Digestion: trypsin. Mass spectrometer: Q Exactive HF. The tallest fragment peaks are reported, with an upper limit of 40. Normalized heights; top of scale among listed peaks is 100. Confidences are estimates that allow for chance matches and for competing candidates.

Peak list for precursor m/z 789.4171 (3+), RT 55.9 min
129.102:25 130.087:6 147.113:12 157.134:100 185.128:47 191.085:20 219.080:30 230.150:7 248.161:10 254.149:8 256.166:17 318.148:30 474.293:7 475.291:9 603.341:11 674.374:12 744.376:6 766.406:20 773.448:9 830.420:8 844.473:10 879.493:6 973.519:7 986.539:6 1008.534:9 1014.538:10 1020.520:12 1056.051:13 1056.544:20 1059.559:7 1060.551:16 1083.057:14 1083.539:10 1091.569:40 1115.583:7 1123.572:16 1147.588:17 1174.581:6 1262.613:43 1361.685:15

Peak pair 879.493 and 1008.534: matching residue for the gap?
The residue matching the gap of 129.041 is glutamate (E), residue mass 129.043.

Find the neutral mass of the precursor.
2365.229 Da, the result of (m/z minus 1.00728) times 3.

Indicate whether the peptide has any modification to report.
Modifications to report: none.

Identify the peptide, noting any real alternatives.
1) AIAAGDRPYVTKDELYQNLTK [0.99]

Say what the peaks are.
y1 = 147.113, y2 = 248.161, y4 = 475.291, y5 = 603.341, y6 = 766.406, y7 = 879.493, y8 = 1008.534, y9 = 1123.572, y17 2+ = 1020.520, y18 2+ = 1056.051, y19 2+ = 1091.569, b2 = 185.128, b3 = 256.166, b10 = 1014.538, b11 = 1115.583, b14 2+ = 744.376, y1-H2O = 129.102, y1-NH3 = 130.087, y2-H2O = 230.150, y19-NH3 2+ = 1083.057, a2 = 157.134, a10 = 986.539, y18 2+ isotope = 1056.544

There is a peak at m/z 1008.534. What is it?
The peak at m/z 1008.534 comes from y8, that is, the last 8 residues (ELYQNLTK), charge 1+.

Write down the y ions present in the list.
y1, y2, y4, y5, y6, y7, y8, y9, y17, y18 and y19.

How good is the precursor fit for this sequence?
Theoretical m/z 789.4165; mass error +0.7 ppm.